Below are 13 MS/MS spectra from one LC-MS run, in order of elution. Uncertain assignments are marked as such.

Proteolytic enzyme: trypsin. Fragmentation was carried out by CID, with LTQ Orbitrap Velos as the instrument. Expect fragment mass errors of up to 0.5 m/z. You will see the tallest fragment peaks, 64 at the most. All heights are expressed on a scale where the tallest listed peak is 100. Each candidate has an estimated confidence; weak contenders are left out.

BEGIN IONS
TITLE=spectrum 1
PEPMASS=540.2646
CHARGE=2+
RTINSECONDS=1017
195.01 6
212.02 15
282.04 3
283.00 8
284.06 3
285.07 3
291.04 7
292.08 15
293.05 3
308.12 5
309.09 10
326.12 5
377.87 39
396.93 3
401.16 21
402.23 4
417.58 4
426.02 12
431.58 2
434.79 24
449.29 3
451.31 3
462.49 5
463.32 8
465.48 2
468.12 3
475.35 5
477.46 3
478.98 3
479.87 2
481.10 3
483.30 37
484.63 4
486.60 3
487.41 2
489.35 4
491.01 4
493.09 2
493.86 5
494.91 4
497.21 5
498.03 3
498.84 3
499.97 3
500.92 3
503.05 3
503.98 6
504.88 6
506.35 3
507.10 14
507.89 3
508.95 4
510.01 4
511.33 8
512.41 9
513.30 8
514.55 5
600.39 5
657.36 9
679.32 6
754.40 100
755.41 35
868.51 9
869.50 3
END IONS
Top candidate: NPNPGAQPER
How sure: 90%
PTMs: none | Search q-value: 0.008 | Neutral mass: 1078.515 Da | Order not fixed by the main ion series: A6-Q7, P8-R10
Fragment matches: y3 at 401.16, y5 at 600.39, y6 at 657.36, y7 at 754.40, y7(2+) at 377.87, y8 at 868.51, y8(2+) at 434.79, y9(2+) at 483.30, b2 at 212.02, b3 at 326.12, b7 at 679.32, y4-18 at 511.33, b2-17 at 195.01, b3-18 at 308.12, b3-17 at 309.09, y3 isotope at 402.23, y7 isotope at 755.41, y8 isotope at 869.50

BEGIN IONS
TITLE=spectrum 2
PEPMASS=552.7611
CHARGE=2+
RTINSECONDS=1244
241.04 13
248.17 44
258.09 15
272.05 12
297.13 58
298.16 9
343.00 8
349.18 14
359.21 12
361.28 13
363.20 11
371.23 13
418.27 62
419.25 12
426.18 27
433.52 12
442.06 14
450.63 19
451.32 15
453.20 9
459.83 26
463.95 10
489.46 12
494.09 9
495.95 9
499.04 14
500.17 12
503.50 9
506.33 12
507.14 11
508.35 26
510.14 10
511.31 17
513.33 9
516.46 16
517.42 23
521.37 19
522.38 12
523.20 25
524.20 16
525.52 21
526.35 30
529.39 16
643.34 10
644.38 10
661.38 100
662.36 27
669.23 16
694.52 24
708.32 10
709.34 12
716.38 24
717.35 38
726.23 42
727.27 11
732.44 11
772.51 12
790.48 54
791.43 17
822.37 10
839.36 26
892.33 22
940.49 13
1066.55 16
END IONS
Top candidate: EGQEDQGLTK
How sure: 98%
PTMs: none | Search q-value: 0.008 | Neutral mass: 1103.508 Da | Order not fixed by the main ion series: E1-G2, D5-Q6, T9-K10
Fragment matches: y2 at 248.17, y3 at 361.28, y4 at 418.27, y6 at 661.38, y7 at 790.48, y8(2+) at 459.83, b3-18 at 297.13, b4-18 at 426.18, b6-18 at 669.23, b7-18 at 726.23, b8-18 at 839.36, b9-18 at 940.49, y4 isotope at 419.25, y6 isotope at 662.36, y7 isotope at 791.43

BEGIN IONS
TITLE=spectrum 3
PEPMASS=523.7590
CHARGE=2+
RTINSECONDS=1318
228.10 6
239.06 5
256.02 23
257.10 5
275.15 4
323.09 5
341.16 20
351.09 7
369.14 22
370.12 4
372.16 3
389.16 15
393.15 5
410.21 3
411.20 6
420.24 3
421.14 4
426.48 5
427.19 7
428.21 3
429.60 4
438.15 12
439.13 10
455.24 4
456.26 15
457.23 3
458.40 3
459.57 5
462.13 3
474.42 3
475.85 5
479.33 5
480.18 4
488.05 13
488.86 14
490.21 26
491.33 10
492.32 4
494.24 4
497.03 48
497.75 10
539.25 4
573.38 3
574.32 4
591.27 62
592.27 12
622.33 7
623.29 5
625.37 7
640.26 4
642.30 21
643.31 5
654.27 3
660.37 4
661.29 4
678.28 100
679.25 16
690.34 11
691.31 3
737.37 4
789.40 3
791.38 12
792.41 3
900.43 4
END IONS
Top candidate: KEM(+15.99)WSPPR
How sure: 90%
PTMs: oxidation on M3 | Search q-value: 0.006 | Neutral mass: 1045.503 Da | Order not fixed by the main ion series: K1-E2, P6-R8
Fragment matches: y3 at 369.14, y4 at 456.26, y5 at 642.30, y6 at 789.40, b4 at 591.27, b5 at 678.28, y4-18 at 438.15, y5-17 at 625.37, y7-18 at 900.43, b4-17 at 574.32, b5-18 at 660.37, y3 isotope at 370.12, y4 isotope at 457.23, b4 isotope at 592.27, y5 isotope at 643.31, b5 isotope at 679.25

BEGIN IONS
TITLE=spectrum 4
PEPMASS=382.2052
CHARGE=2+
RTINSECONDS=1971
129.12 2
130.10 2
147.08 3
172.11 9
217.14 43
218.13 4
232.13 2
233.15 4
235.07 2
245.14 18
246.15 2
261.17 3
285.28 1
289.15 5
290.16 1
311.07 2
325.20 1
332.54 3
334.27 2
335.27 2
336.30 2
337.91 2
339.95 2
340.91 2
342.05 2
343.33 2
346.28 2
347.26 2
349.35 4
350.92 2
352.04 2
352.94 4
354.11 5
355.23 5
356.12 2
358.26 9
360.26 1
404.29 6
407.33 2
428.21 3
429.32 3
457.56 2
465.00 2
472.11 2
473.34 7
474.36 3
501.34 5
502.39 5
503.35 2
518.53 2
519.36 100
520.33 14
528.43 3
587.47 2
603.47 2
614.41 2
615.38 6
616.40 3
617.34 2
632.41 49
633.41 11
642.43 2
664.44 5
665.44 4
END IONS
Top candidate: MLDGTVK
How sure: 95%
PTMs: none | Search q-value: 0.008 | Neutral mass: 762.396 Da | Order not fixed by the main ion series: G4-V6
Fragment matches: y1 at 147.08, y4 at 404.29, y5 at 519.36, y6 at 632.41, b2 at 245.14, y1-17 at 130.10, y5-18 at 501.34, y6-17 at 615.38, a2 at 217.14, y5 isotope at 520.33, y6-17 isotope at 616.40, y6 isotope at 633.41

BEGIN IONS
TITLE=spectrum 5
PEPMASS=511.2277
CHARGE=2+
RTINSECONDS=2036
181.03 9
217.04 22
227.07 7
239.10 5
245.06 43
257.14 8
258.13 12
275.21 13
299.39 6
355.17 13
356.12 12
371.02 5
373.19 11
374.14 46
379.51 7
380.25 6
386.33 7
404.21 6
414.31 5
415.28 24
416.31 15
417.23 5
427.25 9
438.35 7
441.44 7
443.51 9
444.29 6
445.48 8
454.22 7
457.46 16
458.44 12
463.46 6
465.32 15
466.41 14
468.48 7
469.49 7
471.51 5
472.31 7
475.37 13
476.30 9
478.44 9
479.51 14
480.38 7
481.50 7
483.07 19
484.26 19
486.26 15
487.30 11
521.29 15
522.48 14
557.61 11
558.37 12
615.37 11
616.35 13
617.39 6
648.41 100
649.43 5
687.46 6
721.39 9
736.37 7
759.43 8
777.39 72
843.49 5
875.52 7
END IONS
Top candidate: DEEFPEQK
How sure: 90%
PTMs: none | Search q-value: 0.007 | Neutral mass: 1020.441 Da | Order not fixed by the main ion series: D1-E2, Q7-K8
Fragment matches: y2 at 275.21, y3 at 404.21, y5 at 648.41, y6 at 777.39, b2 at 245.06, b3 at 374.14, b4 at 521.29, y2-18 at 257.14, y2-17 at 258.13, y6-18 at 759.43, b2-18 at 227.07, a2 at 217.04, y5 isotope at 649.43

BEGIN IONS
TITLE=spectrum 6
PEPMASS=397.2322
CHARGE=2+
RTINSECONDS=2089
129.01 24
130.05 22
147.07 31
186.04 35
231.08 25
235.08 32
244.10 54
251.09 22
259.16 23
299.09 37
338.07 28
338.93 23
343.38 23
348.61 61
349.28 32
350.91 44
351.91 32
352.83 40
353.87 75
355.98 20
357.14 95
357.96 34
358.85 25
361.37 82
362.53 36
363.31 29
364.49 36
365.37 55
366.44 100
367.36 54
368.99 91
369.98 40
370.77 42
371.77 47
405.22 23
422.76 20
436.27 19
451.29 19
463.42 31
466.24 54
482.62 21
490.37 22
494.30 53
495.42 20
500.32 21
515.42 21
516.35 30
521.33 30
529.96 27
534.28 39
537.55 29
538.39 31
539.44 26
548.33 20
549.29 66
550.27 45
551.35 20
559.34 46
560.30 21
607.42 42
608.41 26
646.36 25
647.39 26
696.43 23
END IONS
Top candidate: EGLHLPK
How sure: 70%
Neutral mass: 792.450 Da
Fragment matches: y1 at 147.07, y2 at 244.10, y3 at 357.14, y4 at 494.30, y5 at 607.42, y1-18 at 129.01, b6 or y6-17 at 647.39, y4 isotope at 495.42

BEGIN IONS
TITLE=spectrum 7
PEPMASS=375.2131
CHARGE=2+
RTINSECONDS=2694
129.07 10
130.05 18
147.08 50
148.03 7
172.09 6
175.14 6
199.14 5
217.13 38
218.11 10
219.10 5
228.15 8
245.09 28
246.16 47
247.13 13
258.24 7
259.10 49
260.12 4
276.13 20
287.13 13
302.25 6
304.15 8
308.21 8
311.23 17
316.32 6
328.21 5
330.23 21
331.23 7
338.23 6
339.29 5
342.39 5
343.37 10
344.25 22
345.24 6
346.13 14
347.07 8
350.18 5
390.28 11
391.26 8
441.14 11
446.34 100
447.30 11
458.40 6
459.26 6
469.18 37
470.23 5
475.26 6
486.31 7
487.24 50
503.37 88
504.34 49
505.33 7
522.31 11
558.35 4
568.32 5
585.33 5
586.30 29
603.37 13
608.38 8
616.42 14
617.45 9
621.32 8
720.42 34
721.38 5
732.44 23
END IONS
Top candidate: FVEAGVK
How sure: 35%
Neutral mass: 748.412 Da
Fragment matches: y1 at 147.08, y2 at 246.16, y5 at 503.37, b2 at 247.13, b6 at 603.37, y1-18 at 129.07, y1-17 at 130.05, y2-18 at 228.15

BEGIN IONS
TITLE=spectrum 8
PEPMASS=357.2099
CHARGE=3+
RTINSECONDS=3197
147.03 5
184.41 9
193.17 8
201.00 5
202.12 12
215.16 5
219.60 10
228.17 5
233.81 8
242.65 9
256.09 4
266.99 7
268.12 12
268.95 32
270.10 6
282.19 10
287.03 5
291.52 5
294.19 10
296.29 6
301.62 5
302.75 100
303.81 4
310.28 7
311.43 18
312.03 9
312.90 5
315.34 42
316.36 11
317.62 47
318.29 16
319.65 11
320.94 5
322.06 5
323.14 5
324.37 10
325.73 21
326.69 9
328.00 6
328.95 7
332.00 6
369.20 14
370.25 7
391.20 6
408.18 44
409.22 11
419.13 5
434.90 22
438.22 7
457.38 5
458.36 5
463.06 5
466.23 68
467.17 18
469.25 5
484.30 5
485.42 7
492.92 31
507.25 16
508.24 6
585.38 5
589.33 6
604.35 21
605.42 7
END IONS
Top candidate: no peptide assigned
Neutral mass: 1068.608 Da

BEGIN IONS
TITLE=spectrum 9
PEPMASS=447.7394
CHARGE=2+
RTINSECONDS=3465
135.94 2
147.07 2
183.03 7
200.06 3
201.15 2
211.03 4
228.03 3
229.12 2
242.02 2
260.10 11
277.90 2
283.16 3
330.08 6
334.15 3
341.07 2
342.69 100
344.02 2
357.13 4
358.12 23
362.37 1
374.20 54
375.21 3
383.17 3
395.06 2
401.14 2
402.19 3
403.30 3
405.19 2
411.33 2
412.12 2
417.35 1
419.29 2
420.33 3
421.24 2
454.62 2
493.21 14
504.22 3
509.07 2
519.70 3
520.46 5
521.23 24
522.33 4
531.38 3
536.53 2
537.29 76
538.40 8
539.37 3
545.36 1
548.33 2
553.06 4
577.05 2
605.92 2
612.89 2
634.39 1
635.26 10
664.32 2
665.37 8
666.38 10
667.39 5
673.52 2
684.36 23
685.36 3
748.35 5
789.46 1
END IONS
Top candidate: EMIFNLK
How sure: 80%
Neutral mass: 893.464 Da
Fragment matches: y1 at 147.07, y2 at 260.10, y3 at 374.20, y6(2+) at 383.17, b5 at 635.26, a4 at 493.21, b4 or y4 at 521.23, y3 isotope at 375.21

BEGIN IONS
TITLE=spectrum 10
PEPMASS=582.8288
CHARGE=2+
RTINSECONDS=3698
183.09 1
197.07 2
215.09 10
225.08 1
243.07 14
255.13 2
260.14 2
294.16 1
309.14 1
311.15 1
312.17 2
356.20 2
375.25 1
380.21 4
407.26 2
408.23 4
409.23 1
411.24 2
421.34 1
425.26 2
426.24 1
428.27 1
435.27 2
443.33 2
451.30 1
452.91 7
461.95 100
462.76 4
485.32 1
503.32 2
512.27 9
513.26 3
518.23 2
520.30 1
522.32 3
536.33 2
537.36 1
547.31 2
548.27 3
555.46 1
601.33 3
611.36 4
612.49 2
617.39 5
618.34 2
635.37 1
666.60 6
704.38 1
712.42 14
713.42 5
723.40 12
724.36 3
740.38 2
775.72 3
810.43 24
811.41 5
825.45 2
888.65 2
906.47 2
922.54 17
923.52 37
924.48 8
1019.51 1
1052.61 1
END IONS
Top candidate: EIPITVYTTK
How sure: 95%
PTMs: none | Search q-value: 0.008 | Neutral mass: 1163.643 Da | Order not fixed by the main ion series: P3-I4, Y7-K10
Fragment matches: y4 at 512.27, y5 at 611.36, y6 at 712.42, y8 at 922.54, y8(2+) at 461.95, y9(2+) at 518.23, b2 at 243.07, a2 at 215.09, a4 at 425.26, y4 isotope at 513.26, y5 isotope at 612.49, y6 isotope at 713.42

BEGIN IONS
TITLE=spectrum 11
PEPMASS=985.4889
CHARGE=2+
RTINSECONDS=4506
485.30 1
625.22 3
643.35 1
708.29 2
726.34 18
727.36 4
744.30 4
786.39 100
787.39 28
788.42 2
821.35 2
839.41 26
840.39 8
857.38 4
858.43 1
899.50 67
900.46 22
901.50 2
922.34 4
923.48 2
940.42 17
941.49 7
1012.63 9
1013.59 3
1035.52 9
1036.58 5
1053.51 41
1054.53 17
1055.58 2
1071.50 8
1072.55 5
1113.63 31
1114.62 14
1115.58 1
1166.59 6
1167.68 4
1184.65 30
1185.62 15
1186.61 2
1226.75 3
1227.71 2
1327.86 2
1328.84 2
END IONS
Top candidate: no reliable match
Neutral mass: 1968.963 Da

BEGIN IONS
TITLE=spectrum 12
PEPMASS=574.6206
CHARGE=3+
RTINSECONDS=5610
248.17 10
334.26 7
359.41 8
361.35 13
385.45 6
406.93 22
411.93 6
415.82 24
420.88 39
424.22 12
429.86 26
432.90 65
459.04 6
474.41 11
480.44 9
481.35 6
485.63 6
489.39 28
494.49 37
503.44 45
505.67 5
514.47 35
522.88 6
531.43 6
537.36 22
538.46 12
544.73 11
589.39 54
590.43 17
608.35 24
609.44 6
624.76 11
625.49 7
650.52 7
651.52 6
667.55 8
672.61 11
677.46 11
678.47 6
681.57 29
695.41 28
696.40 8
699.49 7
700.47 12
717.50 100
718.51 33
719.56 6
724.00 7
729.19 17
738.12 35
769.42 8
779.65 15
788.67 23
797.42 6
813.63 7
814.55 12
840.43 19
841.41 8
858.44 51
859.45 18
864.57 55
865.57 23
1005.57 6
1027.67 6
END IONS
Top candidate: unknown
Neutral mass: 1720.840 Da

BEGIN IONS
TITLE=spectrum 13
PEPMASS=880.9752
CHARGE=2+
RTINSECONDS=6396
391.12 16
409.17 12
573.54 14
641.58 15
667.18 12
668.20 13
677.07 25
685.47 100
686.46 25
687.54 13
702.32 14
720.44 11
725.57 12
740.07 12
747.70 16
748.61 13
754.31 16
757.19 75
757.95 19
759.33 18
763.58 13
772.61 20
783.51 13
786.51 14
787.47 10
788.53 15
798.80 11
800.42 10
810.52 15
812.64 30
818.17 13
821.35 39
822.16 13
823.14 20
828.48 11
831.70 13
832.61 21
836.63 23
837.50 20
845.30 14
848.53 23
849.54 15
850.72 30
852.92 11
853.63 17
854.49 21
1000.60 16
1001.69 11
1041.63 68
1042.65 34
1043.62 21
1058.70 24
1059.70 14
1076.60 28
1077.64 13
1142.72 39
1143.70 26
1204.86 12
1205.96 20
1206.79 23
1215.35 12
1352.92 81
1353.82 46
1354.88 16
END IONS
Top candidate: FTC(+57.02)PLTGLWPINTLK
How sure: 80%
Neutral mass: 1759.936 Da
Fragment matches: y6 at 685.47, y9 at 1041.63, y10 at 1142.72, y12 at 1352.92, y12(2+) at 677.07, y13(2+) at 757.19, b3 at 409.17, b6 at 720.44, b9 at 1076.60, y7-17 at 854.49, b3-18 at 391.12, b6-18 at 702.32, b7-18 at 759.33, y6 isotope at 686.46, y9 isotope at 1042.65, b9 isotope at 1077.64, y10 isotope at 1143.70, y12 isotope at 1353.82